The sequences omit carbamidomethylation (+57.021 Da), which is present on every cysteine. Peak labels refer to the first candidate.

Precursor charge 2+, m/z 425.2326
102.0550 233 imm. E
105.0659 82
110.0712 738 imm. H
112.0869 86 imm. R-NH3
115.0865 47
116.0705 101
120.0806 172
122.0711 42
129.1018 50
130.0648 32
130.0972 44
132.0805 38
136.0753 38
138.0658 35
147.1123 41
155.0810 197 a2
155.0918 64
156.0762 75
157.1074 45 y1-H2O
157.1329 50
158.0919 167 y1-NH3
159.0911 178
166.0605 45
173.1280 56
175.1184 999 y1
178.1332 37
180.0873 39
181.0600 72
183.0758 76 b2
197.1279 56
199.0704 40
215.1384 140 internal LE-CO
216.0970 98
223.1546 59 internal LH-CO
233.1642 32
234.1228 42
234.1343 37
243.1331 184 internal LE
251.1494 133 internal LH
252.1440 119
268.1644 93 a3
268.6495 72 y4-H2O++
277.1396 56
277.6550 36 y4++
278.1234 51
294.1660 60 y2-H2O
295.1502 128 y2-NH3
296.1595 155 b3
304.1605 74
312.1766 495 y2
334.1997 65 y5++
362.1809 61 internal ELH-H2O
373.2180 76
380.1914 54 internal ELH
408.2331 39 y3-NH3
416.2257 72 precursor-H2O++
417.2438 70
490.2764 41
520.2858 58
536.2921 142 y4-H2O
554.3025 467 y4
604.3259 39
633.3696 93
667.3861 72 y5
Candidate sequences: {"(-17.03)-QALELHR": "90%"}
Modified residues: cyclisation to pyroglutamate on the N-terminus
Molecular formula: C37H60N12O11
Theoretical neutral mass: 848.4505 Da
Bond coverage: 4 of 6
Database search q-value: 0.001
Source protein: BMA-NOAH-1, isoform a (bma-noah-1, A0A0K0J6N4)
Residues: 767-773

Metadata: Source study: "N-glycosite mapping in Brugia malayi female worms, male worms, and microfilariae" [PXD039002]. Sampled organism(s): Brugia malayi. Sample details: material: microfilariae; time: microfilariae; treatment: PNGase F deglycosylation in 18O water; extract: total tryptic peptides (no enrichment). Digestion protease: trypsin. Spectra were acquired by HCD fragmentation; the instrument was Q Exactive.